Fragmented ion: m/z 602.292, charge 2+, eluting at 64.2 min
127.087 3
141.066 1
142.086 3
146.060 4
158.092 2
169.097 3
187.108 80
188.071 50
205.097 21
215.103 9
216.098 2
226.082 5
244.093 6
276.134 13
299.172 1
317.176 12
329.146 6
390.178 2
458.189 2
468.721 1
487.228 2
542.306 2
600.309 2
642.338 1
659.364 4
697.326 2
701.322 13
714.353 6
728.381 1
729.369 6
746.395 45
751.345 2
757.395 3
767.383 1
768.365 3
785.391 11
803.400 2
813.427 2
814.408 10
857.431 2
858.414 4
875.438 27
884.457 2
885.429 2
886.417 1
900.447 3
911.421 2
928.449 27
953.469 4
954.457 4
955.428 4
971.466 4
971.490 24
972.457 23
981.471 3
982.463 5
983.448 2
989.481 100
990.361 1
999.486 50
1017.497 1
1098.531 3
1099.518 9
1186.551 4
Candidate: DVNESRINAW (high, 99%)
Modifications: none | Chemical formula: C51H78N16O18 | Calculated monoisotopic mass: 1202.5680 Da | Bonds covered: 8 of 9 | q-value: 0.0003 | Protein match: UDP-glucose 6-dehydrogenase (UGDH, O60701) | Protein's organism: Homo sapiens | Order not fixed by the main ion series: D1-V2
What each peak is:
y1: 205.10
y2: 276.13
y3: 390.18
y5: 659.36
y6: 746.40
y7: 875.44
y8: 989.48
b2: 215.10
b3: 329.15
b4: 458.19
b6: 701.32
b7: 814.41
b8: 928.45
b9: 999.49
y5-17: 642.34
y6-18: 728.38
y6-17: 729.37
y7-18: 857.43
y7-17: 858.41
y8-18: 971.47
y8-17: 972.46
b8-17: 911.42
b9-18: 981.47
b9-17: 982.46
a2: 187.11
a9: 971.49
internal NE-28: 216.10
internal NE-18: 226.08
internal NE: 244.09
internal INA: 299.17
internal NESR: 487.23

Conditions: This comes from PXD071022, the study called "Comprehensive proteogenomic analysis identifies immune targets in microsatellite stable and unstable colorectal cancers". The sample was taken from Homo sapiens. Sample conditions: material: primary tumor tissue (large intestine); clinical group: colorectal adenocarcinoma; extract: HLA class I peptides (W6/32 immunoprecipitation). Note that the peptides were measured with no protease digestion. Run on Orbitrap Ascend.